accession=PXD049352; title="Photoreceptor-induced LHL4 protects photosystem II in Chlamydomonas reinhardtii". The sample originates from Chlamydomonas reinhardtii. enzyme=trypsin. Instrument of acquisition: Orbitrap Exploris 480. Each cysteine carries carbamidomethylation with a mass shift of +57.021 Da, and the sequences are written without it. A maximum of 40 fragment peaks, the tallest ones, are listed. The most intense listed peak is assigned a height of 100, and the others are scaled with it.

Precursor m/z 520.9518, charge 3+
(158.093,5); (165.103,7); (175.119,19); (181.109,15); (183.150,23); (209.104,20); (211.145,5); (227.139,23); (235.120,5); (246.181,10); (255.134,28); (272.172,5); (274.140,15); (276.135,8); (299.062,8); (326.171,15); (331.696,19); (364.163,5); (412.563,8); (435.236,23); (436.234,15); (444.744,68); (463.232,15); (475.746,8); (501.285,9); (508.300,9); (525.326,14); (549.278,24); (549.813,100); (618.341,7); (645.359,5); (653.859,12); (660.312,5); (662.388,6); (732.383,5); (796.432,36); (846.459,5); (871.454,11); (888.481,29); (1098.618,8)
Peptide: [Delta:H(2)C(2)]-VEAHPIPEHPRPR
Confidence: highly likely
Modified residues: an acetaldehyde adduct on the N-terminus
Mass error: +0.9 ppm
Explained intensity: 80%
Protein: Geranylgeranyl diphosphate reductase, chloroplastic (CHLRE_01g050950v5, A8HNE8)
Location: 332-344
Organism: Chlamydomonas reinhardtii
Order taken from the database: V1-E2, P7-E8, P10-R11
Annotated peaks:
549.81	y9++
444.74	y7++
888.48	y7
255.13	b2
183.15	PI-CO internal
435.24	a4
227.14	a2
209.10	AH internal
175.12	y1
331.70	y5++
436.23	y7-NH3++
181.11	AH-CO internal
463.23	b4
326.17	b3
525.33	y4
653.86	y11++
871.45	y7-NH3
508.30	y4-NH3
501.29	y8++
412.56	y10+++
1098.62	y9
618.34	y10++
662.39	y5
158.09	y1-NH3
235.12	HP internal
211.15	PI internal
645.36	y5-NH3
364.16	PEH internal
272.17	y2